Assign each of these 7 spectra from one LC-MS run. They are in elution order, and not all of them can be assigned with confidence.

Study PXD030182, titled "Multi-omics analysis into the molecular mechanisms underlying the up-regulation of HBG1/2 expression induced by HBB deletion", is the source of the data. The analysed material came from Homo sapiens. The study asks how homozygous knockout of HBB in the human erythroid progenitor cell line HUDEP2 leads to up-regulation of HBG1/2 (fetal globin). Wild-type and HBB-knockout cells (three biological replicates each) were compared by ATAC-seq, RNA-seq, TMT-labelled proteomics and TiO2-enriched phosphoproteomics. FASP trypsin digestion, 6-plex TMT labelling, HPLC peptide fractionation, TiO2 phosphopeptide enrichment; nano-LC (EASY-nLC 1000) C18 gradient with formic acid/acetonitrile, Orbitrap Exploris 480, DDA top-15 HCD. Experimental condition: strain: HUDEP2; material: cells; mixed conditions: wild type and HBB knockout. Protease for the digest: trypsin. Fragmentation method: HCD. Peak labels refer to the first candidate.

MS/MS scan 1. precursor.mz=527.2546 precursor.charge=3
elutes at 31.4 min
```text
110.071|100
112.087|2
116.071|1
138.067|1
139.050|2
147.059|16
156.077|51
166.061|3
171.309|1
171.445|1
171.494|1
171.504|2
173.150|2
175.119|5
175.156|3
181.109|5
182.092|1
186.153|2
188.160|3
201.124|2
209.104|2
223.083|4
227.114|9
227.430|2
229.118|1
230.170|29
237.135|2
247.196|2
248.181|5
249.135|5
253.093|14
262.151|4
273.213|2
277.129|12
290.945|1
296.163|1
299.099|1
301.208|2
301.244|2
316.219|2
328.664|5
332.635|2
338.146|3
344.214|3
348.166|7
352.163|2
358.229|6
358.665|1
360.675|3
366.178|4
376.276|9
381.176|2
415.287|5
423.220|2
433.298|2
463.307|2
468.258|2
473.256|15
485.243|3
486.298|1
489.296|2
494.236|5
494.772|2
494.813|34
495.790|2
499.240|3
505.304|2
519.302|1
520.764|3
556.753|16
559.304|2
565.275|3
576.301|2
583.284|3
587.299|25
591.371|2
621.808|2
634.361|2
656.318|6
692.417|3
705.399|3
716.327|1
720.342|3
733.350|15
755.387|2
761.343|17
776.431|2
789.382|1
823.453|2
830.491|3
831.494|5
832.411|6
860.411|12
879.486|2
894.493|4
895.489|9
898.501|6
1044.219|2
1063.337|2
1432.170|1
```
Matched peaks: 156.077 is y1 +H, 227.114 is y2 +A, 468.258 is y4 +LQ, 583.284 is y5 +D, 720.342 is y6 +H, 360.675 is y6++, 358.229 is b1 +[+229.1629]-Q, 473.256 is b2 +D, 587.299 is b3 +N, 761.343 is b4 +C[+71.0371], 860.411 is b5 +V, 499.240 is b6++ +H, 556.753 is b7++ +D, 138.067 is y1-H2O, 209.104 is y2-H2O, 338.146 is y3-NH3, 565.275 is y5-H2O, 352.163 is y6-NH3++, 559.304 is a3, 733.350 is a4, 201.124 is internal-DL-CO, 229.118 is internal-DL, 237.135 is internal-VH, 253.093 is internal-HD, 366.178 is internal-HDL, 494.236 is internal-HDLQ, 110.071 is H immonium, 230.170 is cleaved tag
Proposed sequence: [+229.1629]-QDNC[+71.0371]VHDLQAH
Certainty: strong, 90%

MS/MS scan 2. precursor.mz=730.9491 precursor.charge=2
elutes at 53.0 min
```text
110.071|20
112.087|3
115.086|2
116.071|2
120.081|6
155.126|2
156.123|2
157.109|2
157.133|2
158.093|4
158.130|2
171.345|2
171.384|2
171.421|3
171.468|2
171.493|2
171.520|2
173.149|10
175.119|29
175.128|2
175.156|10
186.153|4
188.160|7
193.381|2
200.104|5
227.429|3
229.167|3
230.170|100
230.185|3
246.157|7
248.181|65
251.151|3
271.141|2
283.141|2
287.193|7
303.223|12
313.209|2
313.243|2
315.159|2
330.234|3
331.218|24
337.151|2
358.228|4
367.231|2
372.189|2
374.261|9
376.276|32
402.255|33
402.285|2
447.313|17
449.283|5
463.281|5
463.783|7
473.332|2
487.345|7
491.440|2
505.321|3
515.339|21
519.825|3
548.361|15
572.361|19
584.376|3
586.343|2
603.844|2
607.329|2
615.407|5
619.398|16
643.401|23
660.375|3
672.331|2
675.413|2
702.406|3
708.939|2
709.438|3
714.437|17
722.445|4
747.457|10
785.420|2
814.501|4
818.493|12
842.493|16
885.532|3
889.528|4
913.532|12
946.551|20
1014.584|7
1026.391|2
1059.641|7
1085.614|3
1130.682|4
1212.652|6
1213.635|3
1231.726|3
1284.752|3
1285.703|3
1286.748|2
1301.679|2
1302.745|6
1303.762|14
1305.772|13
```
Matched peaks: 376.276 is y1 +K(+229.16), 447.313 is y2 +A, 548.361 is y3 +T, 619.398 is y4 +A, 747.457 is y5 +Q, 818.493 is y6 +A, 889.528 is y7 +A, 946.551 is y8 +G, 1059.641 is y9 +L, 1130.682 is y10 +A, 331.218 is b1 +(+229.16)-T, 402.255 is b2 +A, 515.339 is b3 +L, 572.361 is b4 +G, 643.401 is b5 +A, 714.437 is b6 +A, 842.493 is b7 +Q, 913.532 is b8 +A, 1014.584 is b9 +T, 1085.614 is b10 +A, 303.223 is a1, 374.261 is a2, 487.345 is a3, 615.407 is a5, 814.501 is a7, 885.532 is a8, 200.104 is internal-AQ, 271.141 is internal-AAQ, 372.189 is internal-AQAT, 230.170 is cleaved tag
Proposed sequence: (+229.16)-TALGAAQATAK(+229.16)
Certainty: very strong, 99%

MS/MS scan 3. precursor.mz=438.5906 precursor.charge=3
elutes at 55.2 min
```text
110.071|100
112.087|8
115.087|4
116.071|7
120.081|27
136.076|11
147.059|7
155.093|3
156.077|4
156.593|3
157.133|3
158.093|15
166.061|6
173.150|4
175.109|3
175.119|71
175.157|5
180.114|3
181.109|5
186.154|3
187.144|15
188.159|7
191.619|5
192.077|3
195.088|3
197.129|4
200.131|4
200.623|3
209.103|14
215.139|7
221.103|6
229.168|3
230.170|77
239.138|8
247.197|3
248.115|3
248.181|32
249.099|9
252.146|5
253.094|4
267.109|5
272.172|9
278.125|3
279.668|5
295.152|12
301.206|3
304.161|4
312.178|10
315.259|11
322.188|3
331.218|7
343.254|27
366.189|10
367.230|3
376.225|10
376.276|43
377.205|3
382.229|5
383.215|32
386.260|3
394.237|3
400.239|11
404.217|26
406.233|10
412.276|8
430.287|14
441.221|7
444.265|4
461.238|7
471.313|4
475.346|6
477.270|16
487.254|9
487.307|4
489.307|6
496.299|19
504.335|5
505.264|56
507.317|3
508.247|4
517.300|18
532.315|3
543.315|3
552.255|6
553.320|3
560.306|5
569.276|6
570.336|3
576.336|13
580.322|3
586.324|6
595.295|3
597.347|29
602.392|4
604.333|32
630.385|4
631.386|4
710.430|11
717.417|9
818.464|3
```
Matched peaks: 175.119 is y1 +R, 312.178 is y2 +H, 156.593 is y2++, 383.215 is y3 +A, 496.299 is y4 +I, 597.347 is y5 +T, 710.430 is y6 +L, 404.217 is b1 +[+229.1629]-C[+71.0371], 505.264 is b2 +T, 604.333 is b3 +V, 717.417 is b4 +L, 818.464 is b5 +T, 158.093 is y1-NH3, 295.152 is y2-NH3, 366.189 is y3-NH3, 580.322 is y5-NH3, 487.254 is b2-H2O, 586.324 is b3-H2O, 376.225 is a1, 477.270 is a2, 576.336 is a3, 181.109 is internal-AH-CO, 187.144 is internal-LT-CO, 197.129 is internal-LT-H2O, 209.103 is internal-AH, 215.139 is internal-LT, 322.188 is internal-IAH, 110.071 is H immonium, 112.087 is R-NH3 immonium, 230.170 is cleaved tag
Proposed sequence: [+229.1629]-C[+71.0371]TVLTIAHR
Certainty: weak, 45%
Close rivals: [+229.1629]-C[+71.0371]TVITIAHR, weak, 45%

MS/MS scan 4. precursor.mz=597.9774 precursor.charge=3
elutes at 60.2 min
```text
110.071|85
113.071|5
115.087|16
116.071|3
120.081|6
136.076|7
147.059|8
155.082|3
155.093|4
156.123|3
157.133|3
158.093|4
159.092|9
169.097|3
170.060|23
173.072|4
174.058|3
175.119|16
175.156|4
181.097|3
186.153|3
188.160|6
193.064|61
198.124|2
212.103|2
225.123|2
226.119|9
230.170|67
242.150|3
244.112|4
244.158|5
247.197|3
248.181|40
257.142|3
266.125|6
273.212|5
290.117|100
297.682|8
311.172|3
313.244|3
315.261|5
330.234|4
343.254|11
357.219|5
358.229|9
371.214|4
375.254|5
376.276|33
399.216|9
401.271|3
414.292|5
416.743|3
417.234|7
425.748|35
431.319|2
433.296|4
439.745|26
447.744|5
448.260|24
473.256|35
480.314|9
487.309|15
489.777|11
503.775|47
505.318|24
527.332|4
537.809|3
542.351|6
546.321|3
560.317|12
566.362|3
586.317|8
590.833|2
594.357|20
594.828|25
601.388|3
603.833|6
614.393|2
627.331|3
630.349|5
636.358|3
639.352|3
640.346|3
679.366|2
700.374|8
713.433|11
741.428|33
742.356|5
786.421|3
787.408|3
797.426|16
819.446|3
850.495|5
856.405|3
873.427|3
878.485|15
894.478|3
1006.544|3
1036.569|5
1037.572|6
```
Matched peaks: 193.064 is y1 +C[+71.0371], 290.117 is y2 +P, 343.254 is b1 +[+229.1629]-L, 480.314 is b2 +H, 594.357 is b3 +N, 297.682 is b3++, 741.428 is b4 +F, 371.214 is b4++, 878.485 is b5 +H, 439.745 is b5++, 1006.544 is b6 +Q, 503.775 is b6++, 560.317 is b7++ +L, 603.833 is b8++ +S, 639.352 is b9++ +A, 594.828 is b8-H2O++, 630.349 is b9-H2O++, 679.366 is b10-NH3++, 315.261 is a1, 566.362 is a3, 713.433 is a4, 850.495 is a5, 169.097 is internal-AP, 198.124 is internal-PQ-CO, 226.119 is internal-PQ, 242.150 is internal-QL, 266.125 is internal-HQ, 110.071 is H immonium, 120.081 is F immonium, 230.170 is cleaved tag
Proposed sequence: [+229.1629]-LHNFHQLSAPQPC[+71.0371]
Certainty: strong, 90%

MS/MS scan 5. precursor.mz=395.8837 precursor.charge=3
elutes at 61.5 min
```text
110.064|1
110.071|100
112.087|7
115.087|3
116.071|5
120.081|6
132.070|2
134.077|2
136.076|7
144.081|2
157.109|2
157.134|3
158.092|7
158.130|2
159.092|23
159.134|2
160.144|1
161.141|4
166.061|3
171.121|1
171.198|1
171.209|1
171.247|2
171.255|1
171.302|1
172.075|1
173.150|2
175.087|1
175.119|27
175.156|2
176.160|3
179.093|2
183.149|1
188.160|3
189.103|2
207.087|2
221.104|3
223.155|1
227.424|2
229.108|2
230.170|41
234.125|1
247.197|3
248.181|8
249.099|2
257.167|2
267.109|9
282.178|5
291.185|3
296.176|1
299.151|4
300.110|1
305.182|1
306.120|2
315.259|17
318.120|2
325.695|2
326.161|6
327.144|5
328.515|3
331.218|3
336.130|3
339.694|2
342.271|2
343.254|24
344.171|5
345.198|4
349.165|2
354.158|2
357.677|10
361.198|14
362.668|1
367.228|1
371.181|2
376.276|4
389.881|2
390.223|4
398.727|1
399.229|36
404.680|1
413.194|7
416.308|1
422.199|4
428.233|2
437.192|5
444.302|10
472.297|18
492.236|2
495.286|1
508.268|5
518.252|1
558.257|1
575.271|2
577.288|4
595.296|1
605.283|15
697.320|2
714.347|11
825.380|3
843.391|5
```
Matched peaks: 175.119 is y1 +R, 361.198 is y2 +W, 508.268 is y3 +F, 577.288 is y4 +S(-18.01), 714.347 is y5 +H, 357.677 is y5++, 843.391 is y6 +E, 422.199 is y6++, 343.254 is b1 +(+229.16)-I, 472.297 is b2 +E, 305.182 is b3++ +H, 339.694 is b4++ +S(-18.01), 157.109 is y1-H2O, 158.092 is y1-NH3, 344.171 is y2-NH3, 697.320 is y5-NH3, 349.165 is y5-NH3++, 825.380 is y6-H2O, 413.194 is y6-H2O++, 296.176 is b3-H2O++, 315.259 is a1, 444.302 is a2, 389.881 is precursor-H2O+++, 179.093 is internal-HS(-18.01)-CO, 207.087 is internal-HS(-18.01), 249.099 is internal-EH-H2O, 267.109 is internal-EH, 318.120 is internal-EHS(-18.01)-H2O, 336.130 is internal-EHS(-18.01), 354.158 is internal-HS(-18.01)F, 110.071 is H immonium, 112.087 is R-NH3 immonium, 120.081 is F immonium, 159.092 is W immonium, 230.170 is cleaved tag
Proposed sequence: (+229.16)-IEHS(-18.01)FWR
Certainty: moderate, 80%

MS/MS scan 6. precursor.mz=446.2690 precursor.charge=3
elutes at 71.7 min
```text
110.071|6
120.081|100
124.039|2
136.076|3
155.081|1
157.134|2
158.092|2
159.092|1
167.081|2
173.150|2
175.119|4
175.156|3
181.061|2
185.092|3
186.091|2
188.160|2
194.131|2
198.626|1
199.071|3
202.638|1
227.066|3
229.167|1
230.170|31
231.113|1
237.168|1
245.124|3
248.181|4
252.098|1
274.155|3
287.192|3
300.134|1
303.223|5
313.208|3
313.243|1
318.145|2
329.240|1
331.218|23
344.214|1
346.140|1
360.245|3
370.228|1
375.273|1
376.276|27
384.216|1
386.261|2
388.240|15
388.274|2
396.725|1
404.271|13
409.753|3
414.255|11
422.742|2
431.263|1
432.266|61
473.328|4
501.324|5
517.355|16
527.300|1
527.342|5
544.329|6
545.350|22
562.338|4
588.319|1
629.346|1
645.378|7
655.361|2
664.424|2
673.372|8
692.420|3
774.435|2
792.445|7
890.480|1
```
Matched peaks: 376.276 is y1 +K(+229.16), 544.329 is y3 +D(-18.01)A, 645.378 is y4 +T, 792.445 is y5 +F, 396.725 is y5++, 331.218 is b1 +(+229.16)-T, 432.266 is b2 +T, 545.350 is b3 +I, 692.420 is b4 +F, 890.480 is b6 +TD(-18.01), 527.300 is y3-NH3, 774.435 is y5-H2O, 414.255 is b2-H2O, 527.342 is b3-H2O, 303.223 is a1, 404.271 is a2, 517.355 is a3, 664.424 is a4, 181.061 is internal-TD(-18.01)-H2O, 199.071 is internal-TD(-18.01), 346.140 is internal-FTD(-18.01), 120.081 is F immonium, 230.170 is cleaved tag
Proposed sequence: (+229.16)-TTIFTD(-18.01)AK(+229.16)
Certainty: weak, 50%
Close rivals: (+229.16)-TTIFT(-18.01)DAK(+229.16), weak, 40%

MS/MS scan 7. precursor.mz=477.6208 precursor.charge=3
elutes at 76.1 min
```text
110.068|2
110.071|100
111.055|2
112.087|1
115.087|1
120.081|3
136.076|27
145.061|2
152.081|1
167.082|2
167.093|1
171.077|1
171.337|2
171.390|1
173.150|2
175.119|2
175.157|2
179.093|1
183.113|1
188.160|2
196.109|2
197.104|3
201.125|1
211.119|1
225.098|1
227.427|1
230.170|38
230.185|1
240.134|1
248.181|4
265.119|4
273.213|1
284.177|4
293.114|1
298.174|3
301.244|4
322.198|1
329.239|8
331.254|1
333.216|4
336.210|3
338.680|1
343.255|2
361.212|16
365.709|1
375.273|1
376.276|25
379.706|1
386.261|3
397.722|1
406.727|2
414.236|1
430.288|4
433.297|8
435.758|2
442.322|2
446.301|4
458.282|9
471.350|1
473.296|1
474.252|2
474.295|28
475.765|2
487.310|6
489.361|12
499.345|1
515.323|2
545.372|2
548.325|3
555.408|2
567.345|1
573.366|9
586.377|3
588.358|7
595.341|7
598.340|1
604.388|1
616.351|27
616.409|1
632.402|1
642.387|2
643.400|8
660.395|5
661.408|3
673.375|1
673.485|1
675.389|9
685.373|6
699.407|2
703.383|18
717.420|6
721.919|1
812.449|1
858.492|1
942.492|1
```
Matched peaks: -
Proposed sequence: no confident match